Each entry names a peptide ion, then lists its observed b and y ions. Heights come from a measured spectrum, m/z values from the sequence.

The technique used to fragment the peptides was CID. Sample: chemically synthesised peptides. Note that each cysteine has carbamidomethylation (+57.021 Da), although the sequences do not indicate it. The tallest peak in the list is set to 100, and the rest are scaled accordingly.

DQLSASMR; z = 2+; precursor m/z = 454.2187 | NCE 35
175.119	3	y1+
244.093	68	b2+
276.134	1	y5++
306.159	5	y2+
332.676	1	y6++
357.177	40	b3+
393.191	15	y3+
396.705	3	y7++
444.209	11	b4+
464.229	20	y4+
515.246	3	b5+
551.261	87	y5+
602.278	2	b6+
664.345	100	y6+
733.319	1	b7+

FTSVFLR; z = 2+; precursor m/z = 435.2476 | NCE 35
175.119	7	y1+
249.123	43	b2+
267.674	1	y4++
288.203	4	y2+
311.190	1	y5++
336.155	1	b3+
361.713	1	y6++
534.340	8	y4+
582.292	1	b5+
621.372	100	y5+
695.376	1	b6+
722.420	6	y6+

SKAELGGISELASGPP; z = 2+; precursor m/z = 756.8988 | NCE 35
213.123	11	y2+
270.145	13	y3+
287.171	5	b3+
357.177	24	y4+
416.214	10	b4+
422.232	5	b9++
428.214	22	y5+
529.298	31	b5+
541.298	31	y6+
543.295	17	b11++
586.320	13	b6+
622.330	8	b13++
643.341	31	b7+
650.841	25	b14++
670.341	14	y7+
699.367	33	b15++
713.383	30	y15++
757.373	1	y8+
843.457	13	b9+
870.457	10	y9+
927.478	21	y10+
972.500	19	b10+
984.500	27	y11+
1085.584	37	b11+
1097.584	8	y12+
1156.621	57	b12+
1226.626	9	y13+
1243.653	47	b13+
1297.663	8	y14+
1300.674	100	b14+
1397.727	1	b15+

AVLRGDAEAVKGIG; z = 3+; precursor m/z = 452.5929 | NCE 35
171.113	9	b2+
189.123	1	y2+
220.653	1	b4++
237.158	1	y5++
246.145	1	y3+
249.163	1	b5++
272.676	9	y6++
284.197	1	b3+
306.677	1	b6++
337.198	2	y7++
342.195	4	b7++
372.716	3	y8++
374.240	11	y4+
406.717	32	b8++
430.230	1	y9++
440.298	3	b4+
442.235	25	b9++
458.740	1	y10++
473.308	25	y5+
491.769	3	b10++
497.319	1	b5+
536.791	6	y11++
544.345	36	y6+
555.817	5	b11++
584.328	28	b12++
593.333	100	y12++
612.346	5	b6+
640.870	41	b13++
642.867	4	y13++
673.388	4	y7+
683.383	7	b7+
744.425	1	y8+
812.426	8	b8+
883.463	3	b9+
916.473	1	y10+
982.532	3	b10+

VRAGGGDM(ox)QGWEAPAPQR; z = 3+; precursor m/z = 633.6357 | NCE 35
200.619	1	y3++
221.132	1	b5++
236.137	1	y4++
256.177	1	b2+
284.664	15	y5++
303.178	1	y2+
307.156	1	b7++
320.182	5	y6++
327.214	1	b3+
380.674	1	b8++
384.235	2	b4+
384.704	2	y7++
400.230	23	y3+
441.257	2	b5+
444.703	4	b9++
471.267	5	y4+
473.214	5	b10++
477.743	7	y8++
498.278	1	b6+
506.254	2	y9++
566.254	22	b11++
568.320	100	y5+
570.283	11	y10++
613.305	7	b7+
639.357	17	y6+
643.801	2	y11++
666.294	63	b13++
701.314	1	y12++
714.820	6	b14++
729.825	1	y13++
750.338	23	b15++
758.336	1	y14++
760.341	5	b8+
768.400	41	y7+
798.865	1	b16++
822.365	1	y16++
862.894	8	b17++
888.399	3	b9+
900.416	1	y17++
945.421	4	b10+
954.479	4	y8+
1011.501	3	y9+
1131.500	2	b11+
1139.559	1	y10+
1260.543	2	b12+
1331.580	5	b13+
1499.670	1	b15+

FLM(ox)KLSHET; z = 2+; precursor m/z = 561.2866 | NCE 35
237.103	1	y4++
249.108	3	y2+
261.160	13	b2+
325.191	1	b5++
357.693	1	y6++
368.707	1	b6++
386.167	9	y3+
408.195	11	b3+
431.210	21	y7++
437.236	10	b7++
473.199	13	y4+
487.752	29	y8++
501.758	100	b8++
536.290	6	b4+
586.283	10	y5+
649.374	8	b5+
714.378	18	y6+
736.406	7	b6+
861.413	25	y7+
873.465	15	b7+
974.498	1	y8+
1002.508	1	b8+

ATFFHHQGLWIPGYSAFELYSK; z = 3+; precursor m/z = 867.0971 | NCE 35
255.650	1	y4++
320.160	1	b3+
320.171	1	y5++
371.177	1	b6++
393.705	1	y6++
397.208	1	y3+
429.224	1	y7++
435.206	1	b7++
463.717	1	b8++
467.229	1	b4+
510.292	3	y4+
520.259	12	b9++
554.271	1	y9++
582.782	1	y10++
604.288	7	b5+
613.299	30	b10++
631.309	36	y11++
639.335	2	y5+
669.841	60	b11++
687.851	9	y12++
718.367	8	b12++
741.347	3	b6+
746.878	2	b13++
780.890	1	y13++
786.403	4	y6+
828.410	7	b14++
857.440	3	y7+
869.405	1	b7+
907.444	3	b16++
926.427	1	b8+
929.972	1	y16++
944.472	8	y8+
980.978	1	b17++
998.502	1	y17++
1039.511	5	b9+
1045.500	3	b18++
1067.031	1	y18++
1102.042	1	b19++
1107.536	5	y9+
1140.565	1	y19++
1164.557	6	y10+
1183.573	4	b20++
1214.100	1	y20++
1225.590	5	b10+
1261.610	100	y11+
1264.624	6	y21++
1338.674	29	b11+
1374.694	3	y12+
1492.748	1	b13+
1560.773	1	y13+
1673.857	1	y14+
1730.879	1	y15+

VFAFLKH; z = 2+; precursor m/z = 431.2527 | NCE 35
156.077	14	y1+
247.144	32	b2+
272.666	1	y4++
284.172	2	y2+
308.184	8	y5++
318.181	10	b3+
381.719	32	y6++
397.256	7	y3+
465.250	3	b4+
544.324	21	y4+
578.334	12	b5+
615.361	100	y5+
706.429	4	b6+
762.430	10	y6+

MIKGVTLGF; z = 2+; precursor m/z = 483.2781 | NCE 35
166.086	72	y1+
223.108	100	y2+
245.132	9	b2+
265.162	1	b5++
336.192	17	y3+
361.216	1	y7++
372.228	4	b7++
373.227	2	b3+
400.739	31	b8++
417.758	1	y8++
430.248	3	b4+
437.239	16	y4+
529.317	16	b5+
536.308	1	y5+
593.329	5	y6+
630.364	8	b6+
721.424	26	y7+
743.448	57	b7+
800.470	52	b8+
834.508	5	y8+

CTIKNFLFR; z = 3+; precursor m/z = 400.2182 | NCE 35
161.597	1	y2++
175.119	5	y1+
218.139	4	y3++
252.136	1	b4++
262.086	10	b2+
291.674	10	y4++
309.157	3	b5++
322.187	100	y2+
348.695	5	y5++
375.170	8	b3+
382.692	34	b6++
412.742	9	y6++
435.271	43	y3+
439.234	11	b7++
469.285	54	y7++
503.265	7	b4+
519.808	13	y8++
582.340	13	y4+
617.308	5	b5+
696.383	6	y5+
764.376	12	b6+
877.460	1	b7+

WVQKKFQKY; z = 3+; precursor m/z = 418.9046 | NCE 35
182.081	28	y1+
286.155	16	b2+
293.155	17	y4++
310.176	7	y2+
335.705	4	b5++
357.203	10	y5++
409.240	12	b6++
421.250	3	y6++
438.235	6	y3+
485.279	53	y7++
534.814	100	y8++
542.309	6	b4+
585.303	18	y4+
670.404	3	b5+
713.398	4	y5+
817.472	1	b6+
841.493	1	y6+
945.531	1	b7+
969.552	1	y7+

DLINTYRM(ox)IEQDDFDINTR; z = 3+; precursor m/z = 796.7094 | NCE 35
229.118	4	b2+
252.150	1	y4++
276.167	10	y2+
309.664	2	y5++
342.202	13	b3+
383.198	2	y6++
390.210	56	y3+
438.732	2	b7++
440.712	3	y7++
456.245	4	b4+
498.225	2	y8++
503.294	49	y4+
512.250	22	b8++
557.293	11	b5+
562.254	27	y9++
568.792	17	b9++
618.321	99	y5+
626.776	11	y10++
633.313	43	b10++
683.318	13	y11++
697.343	52	b11++
754.856	51	b12++
756.835	8	y12++
765.389	100	y6+
812.370	76	b13++
834.886	12	y13++
876.457	18	b7+
880.416	41	y7+
885.904	59	b14++
916.418	22	y14++
943.417	75	b15++
966.941	28	y15++
995.443	51	y8+
999.959	71	b16++
1023.963	52	y16++
1056.981	11	b17++
1080.505	23	y17++
1107.505	27	b18++
1123.501	40	y9+
1136.577	33	b9+
1252.544	16	y10+
1265.620	35	b10+
1365.628	1	y11+
1393.678	5	b11+
1508.705	1	b12+
1512.663	1	y12+
1623.732	1	b13+

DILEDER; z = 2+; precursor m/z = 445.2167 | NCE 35
175.119	1	y1+
229.118	32	b2+
274.619	1	y4++
304.162	5	y2+
331.161	9	y5++
342.202	13	b3+
387.703	1	y6++
419.188	9	y3+
471.245	4	b4+
548.231	28	y4+
586.272	4	b5+
661.315	100	y5+
715.314	1	b6+
774.399	1	y6+

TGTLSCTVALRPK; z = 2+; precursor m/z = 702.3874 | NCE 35
244.166	29	y2+
260.124	12	b3+
342.232	4	y6++
373.208	6	b4+
392.756	1	y7++
400.267	67	y3+
460.240	8	b5+
472.771	11	y8++
513.351	47	y4+
516.287	22	y9++
572.829	37	y10++
580.808	12	b11++
584.388	100	y5+
620.271	6	b6+
623.353	29	y11++
629.335	6	b12++
651.864	29	y12++
683.456	45	y6+
721.319	3	b7+
784.504	56	y7+
820.387	9	b8+
891.424	5	b9+
944.535	65	y8+
1004.508	11	b10+
1031.567	87	y9+
1144.651	10	y10+
1160.609	80	b11+
1245.698	1	y11+
1257.662	5	b12+
1302.720	1	y12+